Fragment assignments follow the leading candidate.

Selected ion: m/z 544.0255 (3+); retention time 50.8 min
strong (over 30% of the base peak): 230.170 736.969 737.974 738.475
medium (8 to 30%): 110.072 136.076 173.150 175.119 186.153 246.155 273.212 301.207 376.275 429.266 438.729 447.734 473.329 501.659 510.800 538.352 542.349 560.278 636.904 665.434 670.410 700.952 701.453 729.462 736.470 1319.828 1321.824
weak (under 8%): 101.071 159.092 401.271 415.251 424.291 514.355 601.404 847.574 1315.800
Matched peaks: 376.28 [y1]; 847.57 [y3]; 424.29 [y3^2]; 601.40 [y6^2]; 665.43 [y7^2]; 301.21 [b1]; 429.27 [b2]; 542.35 [b3]; 670.41 [b4]; 273.21 [a1]; 401.27 [a2]; 514.36 [a3]; 538.35 [prec-NH3^3]; 101.07 [imm Q]; 230.17 [whole tag]
Peptide matches:
1) (tmt)-AQIQLNK(tmt)K(tmt) - 0.99
Mods: a TMT 6/10/11-plex tag on the N-terminus, a TMT 6/10/11-plex tag on K7 and a TMT 6/10/11-plex tag on K8; Monoisotopic mass: 1629.0546 Da; Error: +0.0 ppm; Cleavages seen: 6 of 7; From protein: DNA topoisomerase 2-alpha (Top2a, Q01320); Protein's organism: Mus musculus

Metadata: The sample is from Mus musculus. Experimental condition: material: CD4+ T cell blasts; extract: streptavidin affinity purification; mixed: p110δ-AviTag vs control pull-down, unstimulated vs TCR-stimulated. Proteins were digested with trypsin. The spectra come from Q Exactive Plus, and fragmentation was by HCD.